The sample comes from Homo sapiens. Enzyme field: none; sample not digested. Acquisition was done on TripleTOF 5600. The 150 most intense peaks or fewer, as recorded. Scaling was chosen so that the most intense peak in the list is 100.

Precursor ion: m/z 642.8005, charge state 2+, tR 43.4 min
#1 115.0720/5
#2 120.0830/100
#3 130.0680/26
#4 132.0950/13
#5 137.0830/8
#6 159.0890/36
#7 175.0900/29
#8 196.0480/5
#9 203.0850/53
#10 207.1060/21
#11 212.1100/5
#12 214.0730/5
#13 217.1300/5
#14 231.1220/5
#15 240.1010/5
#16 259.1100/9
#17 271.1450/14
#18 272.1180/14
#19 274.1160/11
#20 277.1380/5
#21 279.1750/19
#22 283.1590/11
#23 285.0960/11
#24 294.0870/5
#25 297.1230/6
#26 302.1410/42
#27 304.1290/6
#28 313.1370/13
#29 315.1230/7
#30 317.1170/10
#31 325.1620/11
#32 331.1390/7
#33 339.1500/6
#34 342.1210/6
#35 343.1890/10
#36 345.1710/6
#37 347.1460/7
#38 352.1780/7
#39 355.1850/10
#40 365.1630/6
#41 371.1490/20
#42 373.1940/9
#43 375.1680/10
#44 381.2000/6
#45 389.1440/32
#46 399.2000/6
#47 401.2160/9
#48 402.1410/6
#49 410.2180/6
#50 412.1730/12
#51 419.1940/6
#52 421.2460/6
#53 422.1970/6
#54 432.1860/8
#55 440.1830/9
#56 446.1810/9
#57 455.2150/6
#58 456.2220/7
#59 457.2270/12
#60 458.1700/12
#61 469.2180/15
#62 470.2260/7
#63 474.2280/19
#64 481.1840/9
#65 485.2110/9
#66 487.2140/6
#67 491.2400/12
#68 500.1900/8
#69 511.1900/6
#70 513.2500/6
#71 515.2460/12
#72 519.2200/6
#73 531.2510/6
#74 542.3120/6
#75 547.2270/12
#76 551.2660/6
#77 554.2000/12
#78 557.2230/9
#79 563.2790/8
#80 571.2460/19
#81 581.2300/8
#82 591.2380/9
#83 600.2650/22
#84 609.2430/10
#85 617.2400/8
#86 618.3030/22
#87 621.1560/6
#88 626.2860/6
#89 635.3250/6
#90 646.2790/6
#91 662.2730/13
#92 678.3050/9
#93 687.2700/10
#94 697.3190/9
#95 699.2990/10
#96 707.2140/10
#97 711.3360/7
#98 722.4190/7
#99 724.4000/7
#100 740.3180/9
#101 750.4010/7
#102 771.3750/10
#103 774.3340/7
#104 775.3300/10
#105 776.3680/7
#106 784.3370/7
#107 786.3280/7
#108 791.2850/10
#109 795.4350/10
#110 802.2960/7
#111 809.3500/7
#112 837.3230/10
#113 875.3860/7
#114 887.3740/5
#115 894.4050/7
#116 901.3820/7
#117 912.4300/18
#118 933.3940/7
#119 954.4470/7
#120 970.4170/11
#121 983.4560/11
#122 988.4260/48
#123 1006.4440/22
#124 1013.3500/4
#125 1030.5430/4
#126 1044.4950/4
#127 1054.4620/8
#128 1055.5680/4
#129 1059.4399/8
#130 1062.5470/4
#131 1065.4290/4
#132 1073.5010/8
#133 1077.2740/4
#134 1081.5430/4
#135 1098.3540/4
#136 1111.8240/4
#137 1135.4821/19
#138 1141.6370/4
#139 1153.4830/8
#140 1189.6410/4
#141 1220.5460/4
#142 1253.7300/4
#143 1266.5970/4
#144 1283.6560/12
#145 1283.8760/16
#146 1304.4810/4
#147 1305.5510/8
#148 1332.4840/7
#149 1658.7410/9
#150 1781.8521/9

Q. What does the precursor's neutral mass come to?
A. The value is 1283.586 Da, the product of (m/z − 1.00728) and 2.

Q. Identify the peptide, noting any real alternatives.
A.
1. MAVATGSWDSFL (confidence 98%)

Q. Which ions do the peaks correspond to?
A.
  120.0830 imm. F
  159.0890 imm. W
  175.0900 a2+
  203.0850 b2+
  279.1750 y2+
  355.1850 b4-H2O+
  373.1940 b4+
  456.2220 b5-H2O+
  513.2500 b6-H2O+
  618.3030 b7+
  894.4050 y8-H2O+
  901.3820 b9-H2O+
  912.4300 y8+
  983.4560 y9+
  988.4260 b10-H2O+
  1006.4440 b10+
  1135.4821 b11-H2O+
  1153.4830 b11+

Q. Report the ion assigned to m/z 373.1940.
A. That peak, m/z 373.1940, is b4+: the first 4 residues (MAVA), charge 1+.

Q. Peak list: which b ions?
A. b2, b4, b7, b10 and b11.

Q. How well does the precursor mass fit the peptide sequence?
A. By calculation the m/z is 642.8001, which means an error of +0.6 ppm.